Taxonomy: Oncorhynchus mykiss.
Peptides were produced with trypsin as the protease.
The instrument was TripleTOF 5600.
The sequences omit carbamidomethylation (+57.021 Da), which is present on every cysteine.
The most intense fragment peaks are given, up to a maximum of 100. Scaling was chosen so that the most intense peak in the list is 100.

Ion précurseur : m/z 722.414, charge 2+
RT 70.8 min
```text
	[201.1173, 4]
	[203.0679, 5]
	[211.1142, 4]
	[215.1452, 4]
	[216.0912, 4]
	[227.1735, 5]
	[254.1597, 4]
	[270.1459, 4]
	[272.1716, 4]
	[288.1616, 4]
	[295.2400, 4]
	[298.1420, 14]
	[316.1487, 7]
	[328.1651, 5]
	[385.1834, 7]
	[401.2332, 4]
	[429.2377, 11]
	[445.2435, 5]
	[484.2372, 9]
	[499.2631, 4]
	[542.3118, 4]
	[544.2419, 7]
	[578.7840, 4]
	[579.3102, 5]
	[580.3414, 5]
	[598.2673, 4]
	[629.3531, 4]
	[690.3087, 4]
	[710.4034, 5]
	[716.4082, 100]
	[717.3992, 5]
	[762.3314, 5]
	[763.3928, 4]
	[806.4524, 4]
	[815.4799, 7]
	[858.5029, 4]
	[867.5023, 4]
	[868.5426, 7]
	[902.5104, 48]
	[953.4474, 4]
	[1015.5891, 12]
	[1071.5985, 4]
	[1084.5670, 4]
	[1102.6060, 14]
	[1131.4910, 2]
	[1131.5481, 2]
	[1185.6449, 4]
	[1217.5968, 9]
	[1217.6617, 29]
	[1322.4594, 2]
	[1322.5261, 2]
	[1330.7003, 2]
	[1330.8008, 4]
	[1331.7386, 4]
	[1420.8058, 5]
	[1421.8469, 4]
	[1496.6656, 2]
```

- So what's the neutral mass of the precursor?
  Neutral mass = 2 × (m/z − 1.00728) = 1442.813 Da.

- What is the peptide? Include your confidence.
  ILDSLSVPTFVPR
Reliability: 99%

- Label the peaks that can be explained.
  716.4082 [y6], 902.5104 [y8], 1217.6617 [y11], 298.1420 [internal LDS-18], 1102.6060 [y10], 1015.5891 [y9], 429.2377 [b4], 316.1487 [internal LDS], 815.4799 [y7], 445.2435 [internal VPTF], 203.0679 [internal DS], 227.1735 [b2], 710.4034 [b7-18], 629.3531 [b6], 254.1597 [y2-18], 272.1716 [y2], 542.3118 [b5]

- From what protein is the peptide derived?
  E1 ubiquitin-activating enzyme (A0A8K9X8S8), residues 862 to 874; the same sequence is also encoded elsewhere (other genes: 16).

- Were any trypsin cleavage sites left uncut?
  The peptide contains none.